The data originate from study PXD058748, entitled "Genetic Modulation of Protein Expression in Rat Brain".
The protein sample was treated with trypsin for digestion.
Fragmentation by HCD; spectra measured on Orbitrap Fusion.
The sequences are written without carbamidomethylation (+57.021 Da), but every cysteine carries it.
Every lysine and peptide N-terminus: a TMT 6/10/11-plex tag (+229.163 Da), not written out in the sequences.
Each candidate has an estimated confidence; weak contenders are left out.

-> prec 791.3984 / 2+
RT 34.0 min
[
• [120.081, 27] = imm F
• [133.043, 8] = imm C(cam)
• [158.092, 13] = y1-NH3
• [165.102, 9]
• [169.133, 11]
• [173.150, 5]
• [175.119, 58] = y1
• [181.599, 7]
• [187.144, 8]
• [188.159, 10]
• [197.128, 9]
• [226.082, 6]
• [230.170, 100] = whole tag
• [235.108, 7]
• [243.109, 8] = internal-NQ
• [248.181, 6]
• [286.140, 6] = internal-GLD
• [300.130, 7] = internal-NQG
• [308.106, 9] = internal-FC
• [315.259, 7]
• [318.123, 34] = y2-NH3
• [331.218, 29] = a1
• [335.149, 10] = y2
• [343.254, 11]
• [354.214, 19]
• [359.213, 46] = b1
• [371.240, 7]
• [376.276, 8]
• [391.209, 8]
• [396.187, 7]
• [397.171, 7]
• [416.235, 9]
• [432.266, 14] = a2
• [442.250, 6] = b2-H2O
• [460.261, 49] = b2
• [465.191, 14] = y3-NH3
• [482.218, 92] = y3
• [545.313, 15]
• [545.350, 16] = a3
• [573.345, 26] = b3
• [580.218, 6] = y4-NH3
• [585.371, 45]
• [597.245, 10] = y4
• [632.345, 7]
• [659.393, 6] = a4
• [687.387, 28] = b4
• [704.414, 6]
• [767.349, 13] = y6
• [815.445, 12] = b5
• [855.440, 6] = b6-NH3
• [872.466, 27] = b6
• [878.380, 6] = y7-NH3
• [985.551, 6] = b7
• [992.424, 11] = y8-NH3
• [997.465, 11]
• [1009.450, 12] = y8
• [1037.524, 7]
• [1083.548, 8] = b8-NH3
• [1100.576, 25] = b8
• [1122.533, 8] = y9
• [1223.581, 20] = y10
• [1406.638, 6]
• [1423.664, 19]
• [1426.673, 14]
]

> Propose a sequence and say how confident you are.
  ETLNQGLDFCR (confidence 99%)

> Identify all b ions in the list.
b1, b2, b3, b4, b5, b6, b7 and b8.

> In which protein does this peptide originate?
Lanosterol synthase (Lss, P48450), residues 559 to 569.

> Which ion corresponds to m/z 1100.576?
The identity of the m/z 1100.576 peak is b8: the first 8 residues (ETLNQGLD), charge 1+.